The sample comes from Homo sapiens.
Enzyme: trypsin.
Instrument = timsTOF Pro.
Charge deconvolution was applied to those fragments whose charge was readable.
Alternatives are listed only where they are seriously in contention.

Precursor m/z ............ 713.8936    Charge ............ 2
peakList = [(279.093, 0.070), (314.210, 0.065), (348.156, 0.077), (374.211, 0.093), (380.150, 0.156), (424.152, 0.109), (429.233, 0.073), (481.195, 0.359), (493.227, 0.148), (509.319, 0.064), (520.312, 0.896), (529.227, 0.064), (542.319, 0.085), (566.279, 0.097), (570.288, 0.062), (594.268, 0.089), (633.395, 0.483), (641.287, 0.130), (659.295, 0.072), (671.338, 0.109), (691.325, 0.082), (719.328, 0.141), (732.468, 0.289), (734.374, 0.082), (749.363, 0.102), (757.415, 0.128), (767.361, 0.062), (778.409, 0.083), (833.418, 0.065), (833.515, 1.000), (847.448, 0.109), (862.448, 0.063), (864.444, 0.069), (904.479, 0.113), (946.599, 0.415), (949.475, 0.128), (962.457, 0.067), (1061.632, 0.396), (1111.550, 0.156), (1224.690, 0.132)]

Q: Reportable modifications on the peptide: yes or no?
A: No reportable modification.

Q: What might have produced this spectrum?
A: TTYDITVLPIYK, probability 99%

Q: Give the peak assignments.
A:
314.210,internal ITV
348.156,b3-H2O
374.211,internal PIY
429.233,internal DITV
481.195,b4
493.227,internal TYDI
520.312,y4
633.395,y5
732.468,y6
833.515,y7
946.599,y8
1061.632,y9
1224.690,y10

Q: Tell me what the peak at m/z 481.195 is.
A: The ion at m/z 481.195 is b4, corresponding to the first 4 residues (TTYD), charge 1+.

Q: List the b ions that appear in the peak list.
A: b4.